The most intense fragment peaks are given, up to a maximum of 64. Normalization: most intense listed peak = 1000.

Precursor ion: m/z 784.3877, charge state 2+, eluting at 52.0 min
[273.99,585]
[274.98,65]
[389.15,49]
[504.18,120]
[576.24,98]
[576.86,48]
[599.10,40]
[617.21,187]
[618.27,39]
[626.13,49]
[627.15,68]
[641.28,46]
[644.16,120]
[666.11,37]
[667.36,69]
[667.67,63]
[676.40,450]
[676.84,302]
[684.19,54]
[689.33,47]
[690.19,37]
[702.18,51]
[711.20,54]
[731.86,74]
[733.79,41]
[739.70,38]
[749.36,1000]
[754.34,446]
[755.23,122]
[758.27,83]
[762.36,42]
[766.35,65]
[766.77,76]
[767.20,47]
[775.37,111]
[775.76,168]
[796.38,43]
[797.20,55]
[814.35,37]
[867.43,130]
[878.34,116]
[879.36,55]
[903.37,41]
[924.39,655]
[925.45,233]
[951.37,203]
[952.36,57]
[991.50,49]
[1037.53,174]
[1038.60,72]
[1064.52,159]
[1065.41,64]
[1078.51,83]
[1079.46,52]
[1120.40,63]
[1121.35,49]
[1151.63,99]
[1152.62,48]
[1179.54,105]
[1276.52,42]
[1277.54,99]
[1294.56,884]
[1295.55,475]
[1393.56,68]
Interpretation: TDAENLGLHIDDVR [high]
Molecular formula: C65H106N20O25
Theoretical neutral mass: 1566.7638 Da
Error: -1.9 ppm
Backbone bonds with an ion: 12 of 13
Fragment matches:
- 273.99: y2
- 504.18: y4
- 576.24: y10++
- 617.21: y5
- 618.27: y5 iso1
- 627.15: b6-NH3
- 644.16: b6
- 676.40: y12++
- 684.19: b7-NH3
- 733.79: y13++
- 754.34: y6
- 755.23: y6 iso1
- 775.37: precursor-H2O++
- 796.38: b8-H2O
- 814.35: b8
- 867.43: y7
- 924.39: y8
- 925.45: y8 iso1
- 951.37: b9
- 952.36: b9 iso1
- 1037.53: y9
- 1038.60: y9 iso1
- 1064.52: b10
- 1065.41: b10 iso1
- 1151.63: y10
- 1152.62: y10 iso1
- 1179.54: b11
- 1276.52: b12-H2O
- 1277.54: b12-NH3
- 1294.56: b12
- 1295.55: b12 iso1
- 1393.56: b13

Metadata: The sample was sourced from Rhizobium cf. leguminosarum. Recorded for this sample: material: whole cell lysate; treatment: sulfoquinovose. enzyme=trypsin. Note that the data were acquired on LTQ Orbitrap Elite with CID fragmentation. Fragment tolerance: 0.5 m/z.